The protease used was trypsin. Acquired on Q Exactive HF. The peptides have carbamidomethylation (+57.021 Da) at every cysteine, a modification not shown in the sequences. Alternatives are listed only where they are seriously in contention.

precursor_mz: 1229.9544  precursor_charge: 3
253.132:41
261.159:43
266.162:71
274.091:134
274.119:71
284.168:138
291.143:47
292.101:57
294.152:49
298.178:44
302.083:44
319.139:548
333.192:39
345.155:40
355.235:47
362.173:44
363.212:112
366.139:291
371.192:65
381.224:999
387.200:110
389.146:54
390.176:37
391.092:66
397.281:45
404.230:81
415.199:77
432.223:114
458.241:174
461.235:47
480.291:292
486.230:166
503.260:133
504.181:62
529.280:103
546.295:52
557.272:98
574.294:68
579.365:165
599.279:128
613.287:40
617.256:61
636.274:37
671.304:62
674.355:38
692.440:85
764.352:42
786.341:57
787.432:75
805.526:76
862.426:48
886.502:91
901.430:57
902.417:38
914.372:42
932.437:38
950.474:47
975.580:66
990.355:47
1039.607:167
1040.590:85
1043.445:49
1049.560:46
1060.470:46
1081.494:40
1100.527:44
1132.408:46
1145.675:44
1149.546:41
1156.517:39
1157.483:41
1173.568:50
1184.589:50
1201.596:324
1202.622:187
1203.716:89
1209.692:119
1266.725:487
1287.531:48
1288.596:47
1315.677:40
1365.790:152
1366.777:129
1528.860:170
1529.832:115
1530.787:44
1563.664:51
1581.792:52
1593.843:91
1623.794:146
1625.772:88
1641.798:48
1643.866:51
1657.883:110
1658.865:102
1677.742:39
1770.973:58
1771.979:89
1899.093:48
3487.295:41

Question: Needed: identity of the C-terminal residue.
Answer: Lysine, i.e. K.

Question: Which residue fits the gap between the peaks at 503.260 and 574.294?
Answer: Difference 71.034, in line with alanine (A) (residue mass 71.037).

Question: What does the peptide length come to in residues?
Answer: 33 residues in total.

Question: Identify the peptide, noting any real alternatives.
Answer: GNFLAANDQELDCDILQLEYVGGISM(ox)LIVVPHK
Confidence: near certain, 99%

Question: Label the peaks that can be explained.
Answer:
- FL internal, 261.159
- y(2)-18, 266.162
- y(2), 284.168
- a(3), 291.143
- b(3), 319.139
- ILQ internal, 355.235
- y(3)-18, 363.212
- QEL internal, 371.192
- y(3), 381.224
- LDC internal, 389.146
- DCD internal, 391.092
- a(4), 404.230
- b(4)-17, 415.199
- b(4), 432.223
- y(4), 480.291
- b(5)-17, 486.230
- b(5), 503.260
- b(6)-17, 557.272
- b(6), 574.294
- y(5), 579.365
- b(7)-17, 671.304
- y(6), 692.440
- b(8)-17, 786.341
- y(7), 805.526
- y(9), 1039.607
- b(10)-17, 1043.445
- b(10), 1060.470
- b(11)-17, 1156.517
- b(11), 1173.568
- y(11), 1209.692
- y(12), 1266.725
- b(12), 1288.596
- y(13), 1365.790
- y(14), 1528.860
- b(14), 1563.664
- y(15), 1657.883
- y(16), 1770.973
- y(16)+i, 1771.979